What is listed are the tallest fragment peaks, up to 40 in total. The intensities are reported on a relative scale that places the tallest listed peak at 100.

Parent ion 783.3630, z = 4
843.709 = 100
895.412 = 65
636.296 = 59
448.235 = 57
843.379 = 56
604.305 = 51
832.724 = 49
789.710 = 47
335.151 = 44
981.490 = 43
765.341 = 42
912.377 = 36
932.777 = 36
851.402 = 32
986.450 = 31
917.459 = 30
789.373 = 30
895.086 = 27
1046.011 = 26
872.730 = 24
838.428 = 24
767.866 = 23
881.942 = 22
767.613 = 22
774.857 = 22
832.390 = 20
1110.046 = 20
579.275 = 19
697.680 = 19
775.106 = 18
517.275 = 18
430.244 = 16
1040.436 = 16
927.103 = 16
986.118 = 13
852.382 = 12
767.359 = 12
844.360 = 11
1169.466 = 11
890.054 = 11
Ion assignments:
y2	335.151
y3	448.235
y4	579.275
y5	636.296
y6	765.341
y7	912.377
y8	1040.436
y9	1169.466
b17²⁺	838.428
b18²⁺	881.942
b19²⁺	917.459
b20²⁺	981.490
b21²⁺	1046.011
b21³⁺	697.680
b22²⁺	1110.046
b23³⁺	789.373
b24³⁺	832.390
b25³⁺	851.402
b26³⁺	895.086
b27³⁺	932.777
b28³⁺	986.118
b23³⁺+i	789.710
b24³⁺+i	832.724
b28³⁺+i	986.450
Candidate: SSEAAHGATLPTRGPELSAQEQM[+15.9949]EGMLC[+57.0215]R - probable, 90%
Mods: oxidation on M23 and carbamidomethylation on C28
Monoisotopic mass: 3129.4278 Da
Error: -1.6 ppm
Bond coverage: 12 of 28
Protein: Spectrin beta chain (Sptbn2, Q68FG2)
Measured neutral mass: 3129.423 Da
Residues the ladder does not order: S1-L17

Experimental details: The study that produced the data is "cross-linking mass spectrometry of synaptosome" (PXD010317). Sample: Mus musculus. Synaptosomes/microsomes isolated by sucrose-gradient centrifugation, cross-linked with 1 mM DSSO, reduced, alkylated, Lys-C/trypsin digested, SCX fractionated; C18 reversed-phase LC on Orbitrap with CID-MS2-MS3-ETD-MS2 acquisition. The sample: run type: fraction series; strain: C57BL/6; material: cerebellum; extract: synaptosome fraction; treatment: DSSO cross-linking; fraction: SCX fraction 17. The enzyme used for digestion was trypsin. Which instrument and fragmentation? LTQ Orbitrap Elite and CID.